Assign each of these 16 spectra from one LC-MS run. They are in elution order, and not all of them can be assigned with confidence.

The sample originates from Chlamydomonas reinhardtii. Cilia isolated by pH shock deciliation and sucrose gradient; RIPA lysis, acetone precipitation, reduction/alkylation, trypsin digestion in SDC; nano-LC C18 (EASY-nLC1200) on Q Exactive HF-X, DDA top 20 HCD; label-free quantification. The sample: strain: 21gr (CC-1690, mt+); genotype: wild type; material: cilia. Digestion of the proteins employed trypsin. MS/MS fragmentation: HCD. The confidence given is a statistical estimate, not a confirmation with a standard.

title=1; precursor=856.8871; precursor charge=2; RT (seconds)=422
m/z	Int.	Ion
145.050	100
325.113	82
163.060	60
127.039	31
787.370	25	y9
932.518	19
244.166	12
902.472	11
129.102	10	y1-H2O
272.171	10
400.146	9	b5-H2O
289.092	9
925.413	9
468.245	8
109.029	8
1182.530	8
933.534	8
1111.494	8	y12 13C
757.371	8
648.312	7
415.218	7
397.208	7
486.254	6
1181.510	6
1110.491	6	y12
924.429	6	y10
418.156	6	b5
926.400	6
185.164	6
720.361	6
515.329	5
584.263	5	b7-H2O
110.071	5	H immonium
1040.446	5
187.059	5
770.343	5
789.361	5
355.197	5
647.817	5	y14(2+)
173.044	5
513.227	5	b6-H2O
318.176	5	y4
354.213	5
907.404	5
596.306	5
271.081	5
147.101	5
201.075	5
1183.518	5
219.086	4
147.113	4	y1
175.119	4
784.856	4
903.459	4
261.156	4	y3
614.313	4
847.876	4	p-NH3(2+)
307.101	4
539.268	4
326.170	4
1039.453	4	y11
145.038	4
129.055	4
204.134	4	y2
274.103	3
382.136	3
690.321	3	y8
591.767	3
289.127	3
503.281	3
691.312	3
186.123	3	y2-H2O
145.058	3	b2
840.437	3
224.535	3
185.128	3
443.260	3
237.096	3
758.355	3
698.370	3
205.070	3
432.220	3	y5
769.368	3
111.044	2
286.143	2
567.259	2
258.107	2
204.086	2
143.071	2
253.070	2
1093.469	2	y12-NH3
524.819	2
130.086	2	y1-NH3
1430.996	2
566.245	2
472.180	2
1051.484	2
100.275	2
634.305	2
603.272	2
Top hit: SGTGDLAADHPGSNNGGGK as its M+1 isotope - 99%

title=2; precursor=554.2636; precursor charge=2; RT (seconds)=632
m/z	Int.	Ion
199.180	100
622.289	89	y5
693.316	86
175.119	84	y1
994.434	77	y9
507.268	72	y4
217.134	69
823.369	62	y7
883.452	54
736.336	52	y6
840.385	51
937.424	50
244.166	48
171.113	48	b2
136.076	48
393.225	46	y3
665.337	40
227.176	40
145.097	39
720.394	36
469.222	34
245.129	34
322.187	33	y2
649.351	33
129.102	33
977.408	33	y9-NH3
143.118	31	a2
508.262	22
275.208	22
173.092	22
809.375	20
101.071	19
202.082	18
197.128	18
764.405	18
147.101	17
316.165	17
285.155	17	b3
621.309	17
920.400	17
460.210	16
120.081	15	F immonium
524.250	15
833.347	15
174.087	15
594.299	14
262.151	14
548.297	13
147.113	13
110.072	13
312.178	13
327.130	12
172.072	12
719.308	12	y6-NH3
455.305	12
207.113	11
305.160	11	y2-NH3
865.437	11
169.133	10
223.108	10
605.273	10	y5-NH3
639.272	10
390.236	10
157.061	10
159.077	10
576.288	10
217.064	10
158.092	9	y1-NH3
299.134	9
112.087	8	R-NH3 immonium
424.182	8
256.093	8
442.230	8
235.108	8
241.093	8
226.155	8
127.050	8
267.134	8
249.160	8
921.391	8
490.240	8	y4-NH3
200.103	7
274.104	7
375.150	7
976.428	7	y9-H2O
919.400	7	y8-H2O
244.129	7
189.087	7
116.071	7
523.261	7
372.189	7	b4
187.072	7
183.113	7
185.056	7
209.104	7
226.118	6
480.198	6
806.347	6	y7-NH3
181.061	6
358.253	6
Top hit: LGNSNN(deam)NAFR - 75%; alternatively LGNSNNN(deam)AFR - 20%; alternatively LGNSN(deam)NNAFR - 5%
Positional isomers that this scan does not fully resolve.

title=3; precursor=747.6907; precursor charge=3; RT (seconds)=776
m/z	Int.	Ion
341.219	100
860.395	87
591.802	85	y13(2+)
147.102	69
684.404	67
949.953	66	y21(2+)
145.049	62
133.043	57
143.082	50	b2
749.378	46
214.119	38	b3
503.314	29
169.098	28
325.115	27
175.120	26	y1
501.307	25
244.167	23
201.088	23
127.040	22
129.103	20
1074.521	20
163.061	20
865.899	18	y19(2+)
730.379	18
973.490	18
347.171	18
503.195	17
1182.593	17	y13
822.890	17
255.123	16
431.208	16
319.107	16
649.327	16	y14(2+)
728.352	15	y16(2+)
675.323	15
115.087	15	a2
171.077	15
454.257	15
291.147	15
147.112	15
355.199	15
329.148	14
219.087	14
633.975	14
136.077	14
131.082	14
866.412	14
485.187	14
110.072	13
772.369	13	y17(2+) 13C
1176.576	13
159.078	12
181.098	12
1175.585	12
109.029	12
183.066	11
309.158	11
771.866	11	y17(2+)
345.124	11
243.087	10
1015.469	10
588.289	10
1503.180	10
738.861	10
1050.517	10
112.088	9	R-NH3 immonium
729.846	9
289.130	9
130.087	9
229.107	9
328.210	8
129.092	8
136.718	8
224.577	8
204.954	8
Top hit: AAAEPASTSSAN(deam)GSGPGGAAAERPR - 90%
Precursor mass error: +3.8 ppm

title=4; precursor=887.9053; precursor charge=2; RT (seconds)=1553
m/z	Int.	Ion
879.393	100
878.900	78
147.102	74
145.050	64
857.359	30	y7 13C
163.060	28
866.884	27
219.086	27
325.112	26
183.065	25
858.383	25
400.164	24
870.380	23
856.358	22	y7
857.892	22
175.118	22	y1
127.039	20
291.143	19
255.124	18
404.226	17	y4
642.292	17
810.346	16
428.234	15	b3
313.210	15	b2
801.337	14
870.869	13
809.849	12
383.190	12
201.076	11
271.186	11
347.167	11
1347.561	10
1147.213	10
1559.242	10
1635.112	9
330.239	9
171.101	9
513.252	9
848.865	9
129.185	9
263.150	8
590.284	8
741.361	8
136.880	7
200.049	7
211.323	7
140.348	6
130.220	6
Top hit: RRDEFVDYC(cam)EASAR as its M+1 isotope - 75%

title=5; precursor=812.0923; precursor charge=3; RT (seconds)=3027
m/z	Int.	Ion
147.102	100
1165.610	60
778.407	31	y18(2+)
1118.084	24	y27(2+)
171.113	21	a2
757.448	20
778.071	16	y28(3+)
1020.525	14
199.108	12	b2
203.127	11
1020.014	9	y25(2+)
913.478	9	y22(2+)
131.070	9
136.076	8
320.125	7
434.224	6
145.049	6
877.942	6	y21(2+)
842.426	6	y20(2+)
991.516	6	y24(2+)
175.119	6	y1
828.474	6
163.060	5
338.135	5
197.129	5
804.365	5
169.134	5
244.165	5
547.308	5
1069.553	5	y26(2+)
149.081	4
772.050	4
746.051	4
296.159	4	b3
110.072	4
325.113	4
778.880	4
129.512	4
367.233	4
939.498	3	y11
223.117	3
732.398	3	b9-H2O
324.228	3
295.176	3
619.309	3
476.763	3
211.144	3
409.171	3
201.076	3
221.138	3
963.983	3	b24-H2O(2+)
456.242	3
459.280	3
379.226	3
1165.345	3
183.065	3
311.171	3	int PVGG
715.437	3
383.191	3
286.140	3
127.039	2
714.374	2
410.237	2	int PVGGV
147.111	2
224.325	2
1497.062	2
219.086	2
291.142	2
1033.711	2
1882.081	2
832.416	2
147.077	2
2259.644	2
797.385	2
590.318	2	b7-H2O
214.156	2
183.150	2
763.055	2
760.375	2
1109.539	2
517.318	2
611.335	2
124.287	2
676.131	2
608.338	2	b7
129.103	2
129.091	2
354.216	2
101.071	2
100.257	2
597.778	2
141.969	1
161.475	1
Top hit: TPPVGGVAAGASAGSGTRPPAGGATAAAR as its M+1 isotope - 90%

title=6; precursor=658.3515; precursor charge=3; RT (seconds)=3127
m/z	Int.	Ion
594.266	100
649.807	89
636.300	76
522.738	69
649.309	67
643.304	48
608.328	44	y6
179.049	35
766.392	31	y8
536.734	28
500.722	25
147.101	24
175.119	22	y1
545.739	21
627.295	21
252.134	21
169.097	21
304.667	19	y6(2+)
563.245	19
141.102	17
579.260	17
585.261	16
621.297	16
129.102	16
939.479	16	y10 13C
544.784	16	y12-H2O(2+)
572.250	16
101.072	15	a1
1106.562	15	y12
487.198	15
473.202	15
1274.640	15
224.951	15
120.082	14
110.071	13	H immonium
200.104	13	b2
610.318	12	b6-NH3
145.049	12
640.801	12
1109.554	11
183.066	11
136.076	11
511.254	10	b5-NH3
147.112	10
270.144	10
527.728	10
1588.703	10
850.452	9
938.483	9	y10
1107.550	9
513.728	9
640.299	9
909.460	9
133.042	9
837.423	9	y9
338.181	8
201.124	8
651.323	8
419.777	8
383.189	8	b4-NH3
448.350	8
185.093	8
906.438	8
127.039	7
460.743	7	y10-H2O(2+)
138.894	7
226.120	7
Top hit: QASLQVAPAPATAGTPAAGHR as its M+1 isotope - 90%

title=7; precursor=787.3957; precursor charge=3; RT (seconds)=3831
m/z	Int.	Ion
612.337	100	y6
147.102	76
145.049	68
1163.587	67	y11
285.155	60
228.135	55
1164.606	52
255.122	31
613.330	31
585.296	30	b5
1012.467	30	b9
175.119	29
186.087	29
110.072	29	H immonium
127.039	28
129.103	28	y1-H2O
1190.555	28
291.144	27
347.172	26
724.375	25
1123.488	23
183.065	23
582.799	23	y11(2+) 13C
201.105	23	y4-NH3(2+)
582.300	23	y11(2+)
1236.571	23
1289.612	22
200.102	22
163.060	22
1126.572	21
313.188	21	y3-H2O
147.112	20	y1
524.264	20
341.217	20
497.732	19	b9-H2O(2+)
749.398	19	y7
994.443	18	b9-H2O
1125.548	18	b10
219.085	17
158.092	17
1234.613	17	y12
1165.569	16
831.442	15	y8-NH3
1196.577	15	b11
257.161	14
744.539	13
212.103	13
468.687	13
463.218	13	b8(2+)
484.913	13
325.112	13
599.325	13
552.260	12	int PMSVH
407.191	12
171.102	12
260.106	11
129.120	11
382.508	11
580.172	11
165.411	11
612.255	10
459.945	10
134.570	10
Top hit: KEQQAPNESLAPMSVHPPSPSK as its M+1 isotope - 90%

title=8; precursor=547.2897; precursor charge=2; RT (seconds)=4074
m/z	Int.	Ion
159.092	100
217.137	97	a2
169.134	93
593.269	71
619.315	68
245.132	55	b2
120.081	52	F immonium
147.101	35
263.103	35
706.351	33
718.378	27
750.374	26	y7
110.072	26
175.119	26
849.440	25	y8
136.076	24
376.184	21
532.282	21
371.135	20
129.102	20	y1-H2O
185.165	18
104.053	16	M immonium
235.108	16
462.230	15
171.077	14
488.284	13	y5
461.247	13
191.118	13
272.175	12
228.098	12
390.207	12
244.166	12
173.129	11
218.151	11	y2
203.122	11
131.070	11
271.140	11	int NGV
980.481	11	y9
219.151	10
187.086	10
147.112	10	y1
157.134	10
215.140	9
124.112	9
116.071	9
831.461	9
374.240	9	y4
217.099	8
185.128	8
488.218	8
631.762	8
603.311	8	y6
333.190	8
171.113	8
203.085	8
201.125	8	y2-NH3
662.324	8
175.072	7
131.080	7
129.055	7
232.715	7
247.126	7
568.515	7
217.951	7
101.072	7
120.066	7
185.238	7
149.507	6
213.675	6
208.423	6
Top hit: IMVFDNGVAK - 99%
Precursor mass error: +1.0 ppm

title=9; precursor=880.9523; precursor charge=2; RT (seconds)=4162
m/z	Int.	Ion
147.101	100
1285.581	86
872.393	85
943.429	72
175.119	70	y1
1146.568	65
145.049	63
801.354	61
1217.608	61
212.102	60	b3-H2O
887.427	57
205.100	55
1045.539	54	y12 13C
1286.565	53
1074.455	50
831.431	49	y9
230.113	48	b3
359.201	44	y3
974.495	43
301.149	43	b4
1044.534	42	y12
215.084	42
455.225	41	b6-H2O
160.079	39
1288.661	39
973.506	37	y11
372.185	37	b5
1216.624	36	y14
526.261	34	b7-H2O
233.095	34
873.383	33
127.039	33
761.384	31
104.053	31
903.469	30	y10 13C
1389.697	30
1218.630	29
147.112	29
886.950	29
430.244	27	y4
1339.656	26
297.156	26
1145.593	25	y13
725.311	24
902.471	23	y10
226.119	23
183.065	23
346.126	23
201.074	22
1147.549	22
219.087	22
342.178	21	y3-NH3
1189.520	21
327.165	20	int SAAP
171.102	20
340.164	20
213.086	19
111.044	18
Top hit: SAAAATAATAAAAATSAAPSR as its M+1 isotope - 99%

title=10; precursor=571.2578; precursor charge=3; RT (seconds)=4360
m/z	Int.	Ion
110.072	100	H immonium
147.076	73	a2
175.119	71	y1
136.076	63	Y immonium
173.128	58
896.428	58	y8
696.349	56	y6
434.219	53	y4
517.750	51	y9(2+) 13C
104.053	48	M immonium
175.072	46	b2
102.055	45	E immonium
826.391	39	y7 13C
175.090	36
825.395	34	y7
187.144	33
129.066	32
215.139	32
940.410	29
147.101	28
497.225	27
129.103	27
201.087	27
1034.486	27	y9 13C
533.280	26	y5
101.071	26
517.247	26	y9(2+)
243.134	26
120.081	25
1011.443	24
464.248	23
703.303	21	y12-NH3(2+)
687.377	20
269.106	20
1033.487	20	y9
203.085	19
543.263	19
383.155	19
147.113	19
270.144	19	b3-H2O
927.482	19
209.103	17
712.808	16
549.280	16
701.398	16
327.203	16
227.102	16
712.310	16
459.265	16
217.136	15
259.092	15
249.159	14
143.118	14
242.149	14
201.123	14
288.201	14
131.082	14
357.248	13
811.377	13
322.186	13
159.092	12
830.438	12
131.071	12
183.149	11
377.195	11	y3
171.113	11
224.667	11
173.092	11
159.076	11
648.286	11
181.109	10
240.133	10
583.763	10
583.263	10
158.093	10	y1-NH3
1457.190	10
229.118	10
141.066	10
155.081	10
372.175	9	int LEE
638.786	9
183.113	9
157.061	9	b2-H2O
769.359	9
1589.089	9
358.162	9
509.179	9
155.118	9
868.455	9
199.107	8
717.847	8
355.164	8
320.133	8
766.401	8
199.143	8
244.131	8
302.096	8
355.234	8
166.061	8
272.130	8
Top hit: SSLEEMHAEYVGAMR as its M+2 isotope - 90%

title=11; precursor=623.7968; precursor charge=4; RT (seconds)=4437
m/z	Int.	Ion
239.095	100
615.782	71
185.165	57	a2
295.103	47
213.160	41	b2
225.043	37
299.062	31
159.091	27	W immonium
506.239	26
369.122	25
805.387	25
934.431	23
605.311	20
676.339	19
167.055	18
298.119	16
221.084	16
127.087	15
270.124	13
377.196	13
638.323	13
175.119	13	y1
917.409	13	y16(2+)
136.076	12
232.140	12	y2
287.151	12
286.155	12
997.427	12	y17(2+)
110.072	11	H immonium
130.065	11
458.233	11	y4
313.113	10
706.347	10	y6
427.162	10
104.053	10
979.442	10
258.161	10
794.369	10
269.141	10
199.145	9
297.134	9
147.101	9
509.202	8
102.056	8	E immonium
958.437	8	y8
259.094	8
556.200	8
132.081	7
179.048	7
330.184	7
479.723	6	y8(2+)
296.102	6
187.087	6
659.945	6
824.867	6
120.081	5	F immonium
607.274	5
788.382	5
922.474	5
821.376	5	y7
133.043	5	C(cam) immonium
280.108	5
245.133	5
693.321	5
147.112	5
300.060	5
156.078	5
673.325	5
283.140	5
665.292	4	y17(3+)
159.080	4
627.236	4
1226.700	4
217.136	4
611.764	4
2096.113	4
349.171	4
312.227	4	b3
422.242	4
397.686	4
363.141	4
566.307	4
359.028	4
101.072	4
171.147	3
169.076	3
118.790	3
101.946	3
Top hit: LVVWC(cam)GETNTHHVHDFTPEGR as its M+1 isotope - 99%

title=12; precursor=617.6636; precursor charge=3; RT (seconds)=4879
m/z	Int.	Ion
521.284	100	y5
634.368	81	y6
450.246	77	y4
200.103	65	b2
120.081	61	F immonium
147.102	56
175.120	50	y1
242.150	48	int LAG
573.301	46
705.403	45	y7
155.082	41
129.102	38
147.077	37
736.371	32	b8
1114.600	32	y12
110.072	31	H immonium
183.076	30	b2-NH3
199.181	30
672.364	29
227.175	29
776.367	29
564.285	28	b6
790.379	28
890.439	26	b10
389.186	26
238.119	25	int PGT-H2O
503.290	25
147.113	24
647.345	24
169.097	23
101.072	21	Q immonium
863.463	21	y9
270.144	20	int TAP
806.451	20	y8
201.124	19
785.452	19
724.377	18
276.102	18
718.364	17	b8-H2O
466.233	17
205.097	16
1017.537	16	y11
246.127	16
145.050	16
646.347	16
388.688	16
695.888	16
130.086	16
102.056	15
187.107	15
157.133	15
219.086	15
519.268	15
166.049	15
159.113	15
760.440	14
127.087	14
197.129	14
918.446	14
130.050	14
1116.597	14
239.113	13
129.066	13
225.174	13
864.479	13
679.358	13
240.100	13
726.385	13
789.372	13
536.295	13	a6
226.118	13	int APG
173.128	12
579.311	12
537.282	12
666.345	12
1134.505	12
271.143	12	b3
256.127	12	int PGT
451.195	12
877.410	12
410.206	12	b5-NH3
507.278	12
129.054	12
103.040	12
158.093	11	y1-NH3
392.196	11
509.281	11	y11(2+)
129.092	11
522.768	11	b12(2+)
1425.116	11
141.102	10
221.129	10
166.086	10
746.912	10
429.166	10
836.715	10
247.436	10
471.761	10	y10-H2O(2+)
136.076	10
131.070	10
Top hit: AQAGVHTAPGPGTALAGFAR as its M+1 isotope - 99%

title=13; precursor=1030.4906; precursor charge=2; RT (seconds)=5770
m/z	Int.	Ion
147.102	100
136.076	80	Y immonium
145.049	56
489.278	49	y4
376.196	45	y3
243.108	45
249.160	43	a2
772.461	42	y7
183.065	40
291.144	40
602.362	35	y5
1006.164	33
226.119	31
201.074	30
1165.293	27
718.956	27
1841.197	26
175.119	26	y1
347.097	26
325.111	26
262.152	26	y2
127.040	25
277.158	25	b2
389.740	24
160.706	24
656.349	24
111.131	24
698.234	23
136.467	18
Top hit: YLNQYNDM(ox)NN(deam)GILLNSR as its M+1 isotope - 45%; alternatively YLNQYNDM(ox)NNGILLNSR as its M+2 isotope - 30%; alternatively YLN(deam)QYNDM(ox)NNGILLNSR as its M+1 isotope - 10%
Deamidation and a 13C precursor both add about 1 Da.

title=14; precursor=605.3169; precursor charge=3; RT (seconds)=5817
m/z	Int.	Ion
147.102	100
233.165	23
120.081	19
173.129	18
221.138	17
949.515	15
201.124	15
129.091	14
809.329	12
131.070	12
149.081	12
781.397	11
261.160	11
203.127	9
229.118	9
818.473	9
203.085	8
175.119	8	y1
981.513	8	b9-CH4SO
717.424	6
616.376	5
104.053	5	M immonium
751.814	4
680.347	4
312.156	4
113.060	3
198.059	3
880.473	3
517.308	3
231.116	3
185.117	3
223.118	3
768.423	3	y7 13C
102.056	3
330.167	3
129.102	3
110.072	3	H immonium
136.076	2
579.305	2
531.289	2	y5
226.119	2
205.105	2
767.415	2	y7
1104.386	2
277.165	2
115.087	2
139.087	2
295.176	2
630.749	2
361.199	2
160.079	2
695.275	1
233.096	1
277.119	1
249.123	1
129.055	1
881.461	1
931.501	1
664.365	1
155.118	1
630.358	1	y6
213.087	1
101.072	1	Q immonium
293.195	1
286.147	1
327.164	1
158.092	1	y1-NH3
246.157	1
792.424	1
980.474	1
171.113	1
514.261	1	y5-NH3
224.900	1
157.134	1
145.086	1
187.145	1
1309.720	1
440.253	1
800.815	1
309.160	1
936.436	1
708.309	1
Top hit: M(ox)MPQTLVLDHVSPATR as its M+2 isotope - 25%; alternatively MM(ox)PQTLVLDHVSPATR as its M+2 isotope - 15%
Positional isomers that this scan does not fully resolve.

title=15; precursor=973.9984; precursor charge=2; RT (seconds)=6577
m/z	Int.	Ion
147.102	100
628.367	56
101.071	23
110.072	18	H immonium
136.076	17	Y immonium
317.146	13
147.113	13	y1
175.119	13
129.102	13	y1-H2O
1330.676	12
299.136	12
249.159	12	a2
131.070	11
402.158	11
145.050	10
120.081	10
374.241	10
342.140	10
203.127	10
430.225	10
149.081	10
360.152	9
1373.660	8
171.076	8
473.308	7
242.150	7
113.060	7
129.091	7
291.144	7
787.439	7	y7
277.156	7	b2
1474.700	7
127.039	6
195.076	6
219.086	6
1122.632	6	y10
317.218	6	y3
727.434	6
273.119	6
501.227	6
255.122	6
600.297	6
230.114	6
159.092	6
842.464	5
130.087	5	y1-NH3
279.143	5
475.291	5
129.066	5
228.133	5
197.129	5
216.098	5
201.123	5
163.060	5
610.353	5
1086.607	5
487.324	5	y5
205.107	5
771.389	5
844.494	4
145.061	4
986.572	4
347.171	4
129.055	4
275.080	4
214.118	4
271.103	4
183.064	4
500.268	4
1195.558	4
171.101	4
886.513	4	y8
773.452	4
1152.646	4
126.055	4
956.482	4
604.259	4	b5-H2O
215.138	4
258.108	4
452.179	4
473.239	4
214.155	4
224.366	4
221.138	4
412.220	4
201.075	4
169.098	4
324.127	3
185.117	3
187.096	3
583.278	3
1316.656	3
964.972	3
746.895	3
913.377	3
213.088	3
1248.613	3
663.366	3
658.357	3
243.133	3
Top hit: YLESEAMHVVHYGLGLK as its M+1 isotope - 80%
Probable second peptide in the scan: SGSGALTGDDLEAGLQSAGLK, charge 2, m/z 973.99; its peaks: b2 145.061, b5 360.152, b6 473.239, y8 773.452, y11 1086.607

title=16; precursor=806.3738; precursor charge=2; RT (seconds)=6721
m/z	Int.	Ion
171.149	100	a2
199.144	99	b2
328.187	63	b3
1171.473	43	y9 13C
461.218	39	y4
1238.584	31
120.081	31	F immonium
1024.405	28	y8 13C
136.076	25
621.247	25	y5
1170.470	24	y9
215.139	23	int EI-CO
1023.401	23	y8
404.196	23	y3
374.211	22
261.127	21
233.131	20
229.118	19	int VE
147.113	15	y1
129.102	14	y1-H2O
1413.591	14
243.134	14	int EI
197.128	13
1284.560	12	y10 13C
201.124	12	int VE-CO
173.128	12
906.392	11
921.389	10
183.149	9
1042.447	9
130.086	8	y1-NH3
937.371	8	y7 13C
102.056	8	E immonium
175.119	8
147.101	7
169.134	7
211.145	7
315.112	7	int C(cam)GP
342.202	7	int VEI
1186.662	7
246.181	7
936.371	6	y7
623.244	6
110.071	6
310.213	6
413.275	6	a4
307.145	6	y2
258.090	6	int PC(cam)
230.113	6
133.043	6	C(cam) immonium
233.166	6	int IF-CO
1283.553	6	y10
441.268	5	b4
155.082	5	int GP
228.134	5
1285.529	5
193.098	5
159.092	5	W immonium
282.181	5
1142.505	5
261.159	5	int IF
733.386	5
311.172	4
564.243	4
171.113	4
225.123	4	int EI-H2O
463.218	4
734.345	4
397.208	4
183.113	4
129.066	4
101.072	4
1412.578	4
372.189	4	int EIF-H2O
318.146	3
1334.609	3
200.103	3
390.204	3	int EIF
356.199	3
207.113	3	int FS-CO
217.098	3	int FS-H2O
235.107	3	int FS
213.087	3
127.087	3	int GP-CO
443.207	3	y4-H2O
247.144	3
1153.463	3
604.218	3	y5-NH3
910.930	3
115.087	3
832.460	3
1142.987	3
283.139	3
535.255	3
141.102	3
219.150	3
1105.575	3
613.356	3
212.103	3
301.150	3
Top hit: VVEIFSEWC(cam)GPC(cam)K as its M+1 isotope - 99%